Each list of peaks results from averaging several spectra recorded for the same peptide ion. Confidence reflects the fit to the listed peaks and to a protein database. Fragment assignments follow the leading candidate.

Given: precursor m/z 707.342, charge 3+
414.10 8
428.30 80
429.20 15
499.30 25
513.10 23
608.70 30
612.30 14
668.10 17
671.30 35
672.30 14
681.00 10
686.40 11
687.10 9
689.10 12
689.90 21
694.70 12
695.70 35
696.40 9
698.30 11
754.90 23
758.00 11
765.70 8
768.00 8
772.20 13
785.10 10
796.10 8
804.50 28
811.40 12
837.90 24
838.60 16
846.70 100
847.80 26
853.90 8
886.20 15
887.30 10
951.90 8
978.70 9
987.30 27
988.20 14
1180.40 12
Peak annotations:
846.70 b16^2
428.30 y4
608.70 b12-H2O^2
804.50 y15^2
987.30 y9 or b19^2
499.30 y5
837.90 b16-H2O^2
754.90 b14^2
513.10 b5
668.10 y12^2
886.20 y8 or b17-H2O^2
429.20 y4 M+1
612.30 y6
772.20 y7
811.40 b15^2
785.10 b8
414.10 b4
853.90 y16^2
951.90 b18^2
Possible peptides:
#1 GQDIVSNASC(+57.02)TTNC(+57.02)LAPLAK [fairly high, 90%]
Modifications: carbamidomethylation on C10 and carbamidomethylation on C14; Chemical formula: C86H146N26O32S2; Monoisotopic mass: 2119.0038 Da; Explained intensity: 61%; Taxon: Escherichia coli; Residues whose order the peaks leave open: G1-I4, S6-A8, S9-N13, P17-L18, A19-K20

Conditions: The material is from Escherichia coli. The fragments were produced by CID. Fragment tolerance: 0.5 m/z.